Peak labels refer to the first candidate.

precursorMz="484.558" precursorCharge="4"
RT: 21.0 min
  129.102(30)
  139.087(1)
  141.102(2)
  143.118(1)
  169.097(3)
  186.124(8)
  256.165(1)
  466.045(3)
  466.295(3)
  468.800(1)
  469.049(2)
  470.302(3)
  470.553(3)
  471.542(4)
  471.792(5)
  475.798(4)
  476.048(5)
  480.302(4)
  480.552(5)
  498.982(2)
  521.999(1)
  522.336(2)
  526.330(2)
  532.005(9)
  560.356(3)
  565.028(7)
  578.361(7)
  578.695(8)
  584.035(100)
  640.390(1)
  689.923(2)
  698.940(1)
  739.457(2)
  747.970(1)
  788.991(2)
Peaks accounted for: y(13)^2 = 747.970, y(13)^3 = 498.982, y(14)^3 = 532.005, y(15)^3 = 565.028, y(16)^3 = 584.035, y(17)^4 = 470.302, b(2) = 186.124, y(11)-17^2 = 640.390, y(12)-17^2 = 689.923, y(13)-17^2 = 739.457, y(14)-17^2 = 788.991, b(2)-17 = 169.097, b(6)-18 = 522.336, precursor-17^4 = 480.302, GVV internal = 256.165, y(17)^4 isotope = 470.553, precursor-17^4 isotope = 480.552
Peptide call: GKGVVVVIKRRSGQRKPA
Confidence in the match: 60%
Not ruled out: none
Neutral mass: 1934.203 Da

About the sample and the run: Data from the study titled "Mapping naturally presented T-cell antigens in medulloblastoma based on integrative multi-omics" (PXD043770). Sample species: Homo sapiens. Experimental condition: material: brain tumor tissue; clinical group: medulloblastoma; extract: HLA class II immunoprecipitation (Tü39 and L243). Digestion: none; peptides measured without protease treatment. Which instrument and fragmentation? Orbitrap Fusion Lumos and HCD.